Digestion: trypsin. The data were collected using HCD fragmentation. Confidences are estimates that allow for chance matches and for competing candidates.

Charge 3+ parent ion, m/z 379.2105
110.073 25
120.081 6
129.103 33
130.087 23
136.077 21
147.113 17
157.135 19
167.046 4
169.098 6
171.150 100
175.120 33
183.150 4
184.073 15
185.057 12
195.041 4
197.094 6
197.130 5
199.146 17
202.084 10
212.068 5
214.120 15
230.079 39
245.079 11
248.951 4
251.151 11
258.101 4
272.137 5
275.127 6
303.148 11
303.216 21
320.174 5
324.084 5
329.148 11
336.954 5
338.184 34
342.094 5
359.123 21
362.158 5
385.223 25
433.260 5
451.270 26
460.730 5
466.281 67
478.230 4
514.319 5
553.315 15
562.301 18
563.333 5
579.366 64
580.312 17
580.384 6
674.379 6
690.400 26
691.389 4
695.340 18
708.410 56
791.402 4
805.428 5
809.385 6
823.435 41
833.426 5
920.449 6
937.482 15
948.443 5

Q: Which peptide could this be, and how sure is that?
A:
  VVNDELYRK (prob. 0.99)

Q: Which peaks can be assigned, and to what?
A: 129.10 [y1-18]; 130.09 [y1-17]; 136.08 [imm(Y)]; 147.11 [y1]; 171.15 [a2]; 199.15 [b2]; 202.08 [ND-28 internal]; 214.12 [VN internal]; 230.08 [ND internal]; 245.08 [DE internal]; 303.22 [y2]; 320.17 [YR internal]; 329.15 [VND internal]; 359.12 [NDE internal]; 433.26 [LYR internal]; 460.73 [y7-17(2+)]; 466.28 [y3]; 562.30 [ELYR internal]; 579.37 [y4]; 690.40 [y5-18]; 691.39 [y5-17]; 708.41 [y5]; 805.43 [y6-18]; 823.44 [y6]; 920.45 [y7-17]; 937.48 [y7]

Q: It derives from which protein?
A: Type II inositol 1,4,5-trisphosphate 5-phosphatase (INPP5B, P32019), residues 642 to 650.

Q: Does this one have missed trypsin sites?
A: Yes: after R8 (1 in all).

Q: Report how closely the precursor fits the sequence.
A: m/z calculated: 379.2084. Resulting error: +5.6 ppm.

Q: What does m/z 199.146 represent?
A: The ion b2 gives the peak at m/z 199.146; it corresponds to the first 2 residues (VV), charge 1+.